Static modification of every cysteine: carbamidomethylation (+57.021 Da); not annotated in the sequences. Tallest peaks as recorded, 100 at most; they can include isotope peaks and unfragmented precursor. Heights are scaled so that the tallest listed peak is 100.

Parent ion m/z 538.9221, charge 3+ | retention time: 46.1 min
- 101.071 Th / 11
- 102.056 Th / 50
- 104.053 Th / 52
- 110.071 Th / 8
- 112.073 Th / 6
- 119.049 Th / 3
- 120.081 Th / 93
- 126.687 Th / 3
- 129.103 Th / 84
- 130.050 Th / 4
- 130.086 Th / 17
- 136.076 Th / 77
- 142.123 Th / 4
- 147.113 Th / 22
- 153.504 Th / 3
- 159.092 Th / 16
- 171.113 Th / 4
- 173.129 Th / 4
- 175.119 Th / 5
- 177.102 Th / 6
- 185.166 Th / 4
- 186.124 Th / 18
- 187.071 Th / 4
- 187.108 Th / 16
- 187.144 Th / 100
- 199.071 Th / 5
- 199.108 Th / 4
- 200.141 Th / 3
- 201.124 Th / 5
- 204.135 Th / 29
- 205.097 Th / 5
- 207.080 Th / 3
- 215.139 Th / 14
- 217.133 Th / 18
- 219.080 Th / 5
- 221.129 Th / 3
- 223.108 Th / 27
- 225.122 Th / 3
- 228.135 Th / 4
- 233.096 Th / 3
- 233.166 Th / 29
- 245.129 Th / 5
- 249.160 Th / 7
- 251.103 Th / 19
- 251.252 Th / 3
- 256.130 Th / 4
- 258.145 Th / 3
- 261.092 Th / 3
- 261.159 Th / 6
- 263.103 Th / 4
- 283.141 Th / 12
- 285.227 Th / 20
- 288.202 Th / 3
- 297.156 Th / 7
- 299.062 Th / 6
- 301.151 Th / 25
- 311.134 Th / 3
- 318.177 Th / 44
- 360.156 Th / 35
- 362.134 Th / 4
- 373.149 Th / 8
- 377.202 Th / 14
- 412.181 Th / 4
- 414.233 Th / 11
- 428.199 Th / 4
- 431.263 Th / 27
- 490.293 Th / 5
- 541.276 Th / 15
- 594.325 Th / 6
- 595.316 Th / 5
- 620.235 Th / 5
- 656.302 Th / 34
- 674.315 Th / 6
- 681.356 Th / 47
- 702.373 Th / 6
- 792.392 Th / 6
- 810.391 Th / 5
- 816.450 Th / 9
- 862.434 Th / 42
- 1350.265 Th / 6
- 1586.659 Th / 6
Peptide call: EGKPFDMESYLNGK
How sure: very strong, 99%
Not ruled out: n/a
PTMs: none | Chemical formula: C71H107N17O24S | Calculated monoisotopic mass: 1613.7396 Da | Cleavages seen: 8 of 13 | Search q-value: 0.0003 | Residues whose order the peaks leave open: E1-G2, K3-D6, M7-E8
Annotation: a1 = 102.056; immonium M = 104.053; immonium F = 120.081; y1-H2O = 129.103; y1-NH3 = 130.086; immonium Y = 136.076; y1 = 147.113; y2-H2O = 186.124; b2 = 187.071; y2-NH3 = 187.108; LN-CO internal = 200.141; y2 = 204.135; PF-CO internal = 217.133; SY-CO internal = 223.108; LN internal = 228.135; ME-CO internal = 233.096; PF internal = 245.129; SY internal = 251.103; ME internal = 261.092; FD internal = 263.103; b3-H2O = 297.156; y3-NH3 = 301.151; y3 = 318.177; PFD internal = 360.156; y4-NH3 = 414.233; y4 = 431.263; b5-H2O = 541.276; y5 = 594.325; PFDME internal = 620.235; b6-H2O = 656.302; b6 = 674.315; y6 = 681.356; y7-H2O = 792.392

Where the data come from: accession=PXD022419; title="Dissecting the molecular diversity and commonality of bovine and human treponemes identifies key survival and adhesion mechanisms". Comparative genomics of bovine digital dermatitis treponemes, human treponemes and a bovine gastrointestinal treponeme, supported by shotgun proteomics of the sequenced strains grown in routine culture. Proteomes were used to confirm expression of genes unique to bovine strains, such as the phosphate utilisation cluster and the mannuronic acid sugar pathway. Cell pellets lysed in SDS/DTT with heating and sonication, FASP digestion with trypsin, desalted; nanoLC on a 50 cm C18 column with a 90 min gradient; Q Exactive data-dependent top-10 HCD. Conditions of this sample: organism: Treponema pedis; material: cell pellet. The protease here was trypsin. MS/MS acquired on Q Exactive.